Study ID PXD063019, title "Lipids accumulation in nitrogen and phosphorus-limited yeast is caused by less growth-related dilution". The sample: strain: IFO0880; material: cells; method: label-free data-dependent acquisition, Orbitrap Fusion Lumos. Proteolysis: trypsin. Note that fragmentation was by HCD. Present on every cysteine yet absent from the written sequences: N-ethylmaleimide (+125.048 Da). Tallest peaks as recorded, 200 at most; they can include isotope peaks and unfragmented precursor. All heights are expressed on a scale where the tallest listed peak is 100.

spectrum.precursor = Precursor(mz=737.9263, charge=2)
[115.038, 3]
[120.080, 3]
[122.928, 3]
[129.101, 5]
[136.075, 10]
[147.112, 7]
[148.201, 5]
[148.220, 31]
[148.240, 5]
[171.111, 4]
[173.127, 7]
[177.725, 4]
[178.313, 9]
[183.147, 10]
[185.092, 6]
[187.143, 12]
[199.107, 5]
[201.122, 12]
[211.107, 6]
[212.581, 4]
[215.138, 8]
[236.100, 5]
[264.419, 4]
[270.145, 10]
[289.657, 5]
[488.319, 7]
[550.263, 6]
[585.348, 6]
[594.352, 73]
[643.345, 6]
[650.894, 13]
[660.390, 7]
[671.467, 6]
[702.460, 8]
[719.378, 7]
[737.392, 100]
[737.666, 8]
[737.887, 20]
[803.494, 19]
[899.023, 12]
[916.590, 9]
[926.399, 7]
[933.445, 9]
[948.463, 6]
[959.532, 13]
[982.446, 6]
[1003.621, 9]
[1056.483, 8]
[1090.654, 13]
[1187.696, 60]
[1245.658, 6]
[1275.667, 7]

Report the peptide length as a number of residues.
14 residues.

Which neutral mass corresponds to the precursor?
Computed: 1473.838 Da. Method: (m/z − 1.00728) × 2.

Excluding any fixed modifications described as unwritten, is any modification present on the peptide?
No, nothing to report.

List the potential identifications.
- SSLPSSLTTISLLR: confident

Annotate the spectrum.
594.352 y11^2, 1187.696 y11, 803.494 y7, 650.894 y12^2, 1090.654 y10, 187.143 int. LT-CO, 201.122 int. SL, 270.145 b3-H2O, 1003.621 y9, 916.590 y8, 702.460 y6, 215.138 int. LT, 488.319 y4, 173.127 int. SL-CO, 585.348 y11-H2O^2, 185.092 int. PS

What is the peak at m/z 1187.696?
m/z 1187.696 is identified as y11, representing the last 11 residues (PSSLTTISLLR), charge 1+.

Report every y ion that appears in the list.
y4, y6, y7, y8, y9, y10, y11 and y12.

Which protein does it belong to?
Calcineurin-like phosphoesterase domain-containing protein (AAT19DRAFT_11308, A0A2S9ZXQ6, Rhodotorula toruloides), residues 292 to 305 (other genes whose proteins hold it: 1).

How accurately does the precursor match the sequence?
The m/z should be 737.9274 in theory, so the error is -1.5 ppm.